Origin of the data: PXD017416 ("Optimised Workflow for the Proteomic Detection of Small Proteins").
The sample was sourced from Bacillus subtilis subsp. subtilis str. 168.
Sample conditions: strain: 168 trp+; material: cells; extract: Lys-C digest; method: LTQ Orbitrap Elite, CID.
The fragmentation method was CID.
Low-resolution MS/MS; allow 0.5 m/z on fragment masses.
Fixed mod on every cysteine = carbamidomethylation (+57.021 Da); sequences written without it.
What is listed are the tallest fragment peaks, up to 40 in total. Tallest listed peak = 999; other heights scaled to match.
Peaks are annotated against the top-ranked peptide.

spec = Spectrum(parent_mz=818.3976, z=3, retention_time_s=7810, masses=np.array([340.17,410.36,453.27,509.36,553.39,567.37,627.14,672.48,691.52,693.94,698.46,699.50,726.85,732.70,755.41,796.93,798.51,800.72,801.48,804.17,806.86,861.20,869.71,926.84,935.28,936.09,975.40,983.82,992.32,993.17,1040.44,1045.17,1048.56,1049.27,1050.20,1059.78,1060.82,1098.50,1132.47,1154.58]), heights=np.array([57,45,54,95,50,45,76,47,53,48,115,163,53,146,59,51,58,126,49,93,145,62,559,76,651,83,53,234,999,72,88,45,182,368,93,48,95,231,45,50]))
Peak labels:
y(9) 2+ 553.39
y(10) 2+ 627.14
y(12) 2+ 755.41
y(14) 2+ 869.71
y(15) 2+ 935.28
y(17) 2+ 1048.56
y(17) 3+ 699.50
y(18) 2+ 1098.50
y(18) 3+ 732.70
b(17) 2+ 1045.17
y(8)-NH3 975.40
b(3)-H2O 340.17
b(4)-H2O 453.27
b(5)-H2O 567.37
b(6)-H2O 698.46
y(8) or y(16) 2+ 992.32
Candidates:
1. EEVLNMNNQEFLQRIDDAFK: very high
Modifications: none
Precursor error: +0.7 ppm
Observed mass: 2452.171 Da
Residues the ladder does not order: L4-N5, Q9-E10, L12-D17, A18-K20